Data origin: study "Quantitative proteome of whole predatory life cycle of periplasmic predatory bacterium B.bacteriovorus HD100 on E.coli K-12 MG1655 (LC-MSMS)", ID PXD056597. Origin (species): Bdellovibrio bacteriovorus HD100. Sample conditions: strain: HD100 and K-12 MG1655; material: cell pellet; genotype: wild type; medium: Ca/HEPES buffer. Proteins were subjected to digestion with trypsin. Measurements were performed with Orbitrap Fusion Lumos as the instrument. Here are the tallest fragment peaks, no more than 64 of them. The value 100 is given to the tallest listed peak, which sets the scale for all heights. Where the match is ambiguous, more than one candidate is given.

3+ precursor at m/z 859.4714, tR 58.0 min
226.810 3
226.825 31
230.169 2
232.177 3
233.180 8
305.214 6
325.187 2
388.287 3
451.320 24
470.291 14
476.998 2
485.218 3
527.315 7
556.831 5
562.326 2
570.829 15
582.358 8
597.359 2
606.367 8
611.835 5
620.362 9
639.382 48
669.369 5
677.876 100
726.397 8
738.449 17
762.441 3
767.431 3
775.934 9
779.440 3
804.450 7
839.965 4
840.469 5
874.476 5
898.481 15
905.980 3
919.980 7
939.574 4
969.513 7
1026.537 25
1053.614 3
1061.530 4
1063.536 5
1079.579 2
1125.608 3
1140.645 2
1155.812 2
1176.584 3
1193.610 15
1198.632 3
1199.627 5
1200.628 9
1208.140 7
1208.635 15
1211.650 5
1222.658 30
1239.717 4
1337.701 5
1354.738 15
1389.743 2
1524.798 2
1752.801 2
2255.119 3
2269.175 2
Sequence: [+304.2071]-SK[+304.2071]DNSVDPVGAC[+57.0215]VGMK[+304.2071]
Probability: 99%
Modifications: a TMTpro tag on the N-terminus, a TMTpro tag on K2, carbamidomethylation on C12 and a TMTpro tag on K16; Formula: C91[13C]21H189N23[15N]6O34S2; Theoretical neutral mass: 2575.3920 Da; Mass error: +0.2 ppm; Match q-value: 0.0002; Source protein: Transcription termination/antitermination protein NusA (nusA, Q6MMS7); Residues: 245-260; Protein's organism: Bdellovibrio bacteriovorus
Peak identities: intact tag = 305.21, internal PVGA = 325.19, y1 = 451.32, b3++ = 470.29, internal PVGAC[+57.0215] = 485.22, b4++ = 527.32, b5++ = 570.83, y2 = 582.36, y9++ = 611.84, b6++ = 620.36, y3 = 639.38, b7-NH3++ = 669.37, b7++ = 677.88, b8++ = 726.40, y4 = 738.45, b9++ = 775.93, b10++ = 804.45, b11++ = 839.97, b11++ 13C = 840.47, y5 = 898.48, b12++ = 919.98, b3 = 939.57, y6 = 969.51, y7 = 1026.54, b4 = 1053.61, b15++ = 1063.54, y8 = 1125.61, b5 = 1140.65, y9 = 1222.66, b6 = 1239.72, b7 = 1354.74